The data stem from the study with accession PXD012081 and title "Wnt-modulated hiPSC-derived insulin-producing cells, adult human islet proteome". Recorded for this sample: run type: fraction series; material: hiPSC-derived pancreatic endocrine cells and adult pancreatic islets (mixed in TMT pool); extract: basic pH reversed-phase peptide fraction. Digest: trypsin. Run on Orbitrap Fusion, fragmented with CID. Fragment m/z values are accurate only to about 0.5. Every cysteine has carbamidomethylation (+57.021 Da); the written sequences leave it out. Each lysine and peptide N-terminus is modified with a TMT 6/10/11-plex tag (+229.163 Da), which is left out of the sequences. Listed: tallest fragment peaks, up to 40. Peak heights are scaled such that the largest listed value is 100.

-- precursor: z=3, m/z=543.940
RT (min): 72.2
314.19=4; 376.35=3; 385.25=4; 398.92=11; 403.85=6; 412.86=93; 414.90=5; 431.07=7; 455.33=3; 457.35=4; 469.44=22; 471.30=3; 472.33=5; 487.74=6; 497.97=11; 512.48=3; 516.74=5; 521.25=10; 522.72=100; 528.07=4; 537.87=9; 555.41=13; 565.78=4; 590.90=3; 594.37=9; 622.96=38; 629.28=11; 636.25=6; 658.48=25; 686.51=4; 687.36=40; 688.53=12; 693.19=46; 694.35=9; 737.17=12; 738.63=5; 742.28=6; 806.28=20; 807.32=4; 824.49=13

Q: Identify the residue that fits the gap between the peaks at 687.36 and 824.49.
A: Subtraction gives 137.13, which matches the residue mass of histidine (H) (137.06).

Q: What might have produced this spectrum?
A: {"FYFHLGDAM[Oxidation]QR": "almost certain"}

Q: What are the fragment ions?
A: 412.86 -> b4^2 | 693.19 -> y6 | 687.36 -> b3 | 469.44 -> b5^2 | 806.28 -> y7 | 824.49 -> b4 | 555.41 -> b7^2 | 688.53 -> b3 isotope | 497.97 -> b6^2 | 521.25 -> y4 | 694.35 -> y6 isotope | 636.25 -> y5 | 472.33 -> y8^2 | 807.32 -> y7 isotope | 590.90 -> b8^2

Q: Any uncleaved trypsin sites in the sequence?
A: The peptide contains none.

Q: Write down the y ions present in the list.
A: y4, y5, y6, y7 and y8.

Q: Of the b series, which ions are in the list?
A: b3, b4, b5, b6, b7 and b8.

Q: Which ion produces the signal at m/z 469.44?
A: The peak at m/z 469.44 is b5^2: the first 5 residues (FYFHL), charge 2+.